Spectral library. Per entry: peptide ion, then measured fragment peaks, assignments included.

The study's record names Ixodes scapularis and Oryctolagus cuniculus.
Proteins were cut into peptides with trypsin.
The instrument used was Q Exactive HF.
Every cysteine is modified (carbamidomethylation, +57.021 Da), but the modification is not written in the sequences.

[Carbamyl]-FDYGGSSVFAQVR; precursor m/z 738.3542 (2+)
pk 104.054 5
pk 104.072 10
pk 110.072 8
pk 116.071 5
pk 119.050 5
pk 120.082 50 imm. F
pk 122.082 69
pk 122.091 2
pk 127.088 4
pk 129.103 12
pk 130.087 2
pk 133.087 4
pk 136.077 100 imm. Y
pk 147.114 5
pk 158.094 4 y1-NH3
pk 163.088 27 a1
pk 169.135 10
pk 175.120 24 y1
pk 181.098 6
pk 187.145 2
pk 191.083 28 b1
pk 197.130 3
pk 221.094 6 int. YG
pk 225.100 4
pk 235.110 6
pk 251.103 11
pk 263.104 21
pk 274.190 11 y2
pk 278.115 4 a2
pk 279.138 8
pk 280.132 8
pk 306.110 36 b2
pk 308.091 8
pk 336.121 5 int. DYG
pk 351.207 4
pk 369.227 14
pk 402.249 10 y3
pk 441.179 6 a3
pk 469.174 8 b3
pk 473.289 20 y4
pk 474.286 5
pk 482.310 6
pk 498.281 27
pk 526.196 9 b4
pk 583.216 9 b5
pk 620.356 48 y5
pk 629.380 4
pk 658.419 39
pk 687.380 9
pk 687.872 5
pk 706.881 7
pk 707.383 9
pk 719.428 13 y6
pk 806.461 15 y7
pk 815.459 6
pk 893.492 11 y8
pk 926.509 3
pk 950.510 14 y9
pk 952.488 2
pk 989.517 4 y10-H2O
pk 995.550 15
pk 1007.536 29 y10
pk 1009.526 5
pk 1170.584 5
Confidence: 90%

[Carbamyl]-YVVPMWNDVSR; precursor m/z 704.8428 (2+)
pk 100.113 2
pk 102.056 3
pk 103.055 3
pk 104.053 3 imm. M
pk 104.072 4
pk 110.072 9
pk 120.082 27
pk 122.073 1
pk 122.082 31
pk 127.088 3
pk 129.103 14
pk 130.066 5
pk 130.087 4
pk 132.082 3
pk 136.077 29 imm. Y
pk 136.087 1
pk 141.103 1
pk 147.114 5
pk 153.103 6
pk 159.093 21 imm. W
pk 169.135 2 int. VP-CO
pk 170.061 1
pk 173.130 3
pk 175.120 7 y1
pk 179.083 35 a1
pk 185.093 1
pk 187.146 1
pk 197.130 1 int. VP
pk 199.181 1
pk 200.141 4
pk 201.107 8 int. PM-CO
pk 201.125 3
pk 207.078 100 b1
pk 213.089 11
pk 215.140 2
pk 228.136 3
pk 229.101 6 int. PM
pk 235.145 8
pk 243.135 1
pk 263.140 7
pk 274.189 5
pk 277.119 1
pk 278.152 5 a2
pk 306.147 87 b2
pk 318.214 1
pk 361.223 7 y3
pk 369.228 1
pk 375.205 1
pk 405.218 5 b3
pk 476.250 1 y4
pk 502.738 13 y8++
pk 552.276 2 y9++
pk 560.231 2
pk 590.294 5 y5
pk 619.360 5
pk 645.344 4
pk 662.357 5
pk 673.316 2
pk 706.444 1
pk 776.373 15 y6
pk 907.416 7 y7
pk 987.442 1 y8-NH3
pk 1004.469 37 y8
pk 1138.687 2
Confidence: 90%

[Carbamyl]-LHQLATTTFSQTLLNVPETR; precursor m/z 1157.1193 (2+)
pk 169.135 9
pk 175.120 11 y1
pk 200.105 9
pk 251.152 22
pk 266.127 22 int. HQ
pk 268.168 9
pk 271.142 7
pk 276.169 33 y2
pk 294.158 35 b2
pk 308.092 8
pk 311.184 16
pk 361.200 7
pk 379.211 34 int. HQL
pk 405.191 8 b3-NH3
pk 422.217 62 b3
pk 450.249 8 int. HQLA
pk 485.240 8 y4-NH3
pk 492.297 8
pk 502.266 100 y4
pk 513.344 11
pk 518.278 6 b4-NH3
pk 535.302 42 b4
pk 563.334 10
pk 601.333 21 y5
pk 606.341 36 b5
pk 607.358 10
pk 646.370 12
pk 689.382 11 b6-H2O
pk 707.391 7 b6
pk 715.379 30 y6
pk 717.410 16
pk 772.410 13
pk 788.450 11
pk 828.466 26 y7
pk 873.473 11
pk 874.461 9
pk 891.477 8 b8-H2O
pk 892.448 9
pk 941.553 13 y8
pk 1027.503 7
pk 1038.541 8 b9-H2O
pk 1042.597 14 y9
pk 1055.496 12
pk 1079.081 9 y19++
pk 1079.577 19 y19++ isotope
pk 1170.654 9 y10
pk 1193.609 9
pk 1243.768 16
pk 1257.689 33 y11
pk 1314.798 9
pk 1315.781 7
pk 1338.800 11
pk 1362.695 8
pk 1404.761 24 y12
pk 1406.792 10
pk 1505.807 33 y13
pk 1606.854 35 y14
pk 1707.905 41 y15
pk 1768.959 6
pk 1778.936 44 y16
pk 1811.966 7 b16
pk 1892.029 26 y17
pk 2020.120 11
pk 2021.066 12 b18-NH3
Confidence: 90%